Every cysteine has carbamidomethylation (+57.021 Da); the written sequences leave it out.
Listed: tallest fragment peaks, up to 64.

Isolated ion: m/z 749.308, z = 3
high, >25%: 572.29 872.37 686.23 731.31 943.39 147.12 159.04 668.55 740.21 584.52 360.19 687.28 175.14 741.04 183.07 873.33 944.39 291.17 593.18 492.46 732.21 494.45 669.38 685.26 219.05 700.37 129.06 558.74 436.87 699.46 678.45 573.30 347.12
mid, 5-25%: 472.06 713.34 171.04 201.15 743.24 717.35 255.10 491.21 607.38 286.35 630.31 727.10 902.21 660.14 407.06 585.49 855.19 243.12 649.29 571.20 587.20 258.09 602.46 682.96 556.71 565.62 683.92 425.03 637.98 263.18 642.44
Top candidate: GQYECSCTPGFSGKDCQHK
P(correct): 90%
Modifications: only the fixed ones
Molecular formula: C91H136N28O33S3
Explained intensity: 19%
Cleavages seen: 4 of 18
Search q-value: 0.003
Taxon: Mus musculus
Observed mass: 2244.902 Da
Residues the ladder does not order: G1-G10, F11-S12, G13-D15, C16-H18
Explained peaks: 147.12: y1, 572.29: y4, 872.37: y7, 436.87: y7(2+), 571.20: b10(2+), 129.06: y1-18, 573.30: y4+i, 873.33: y7+i

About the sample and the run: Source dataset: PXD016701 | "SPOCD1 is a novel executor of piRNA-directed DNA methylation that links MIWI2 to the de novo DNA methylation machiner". Organism(s): Mus musculus. Sample conditions: material: foetal testis; time: embryonic day 16.5; genotype: Spocd1 HA-tagged (Spocd1HA/+); treatment: benzonase; extract: anti-HA immunoprecipitation. Digestion was done with trypsin. Spectra were acquired by HCD fragmentation; the instrument was Orbitrap Fusion Lumos. Low-resolution MS/MS; allow 0.5 m/z on fragment masses.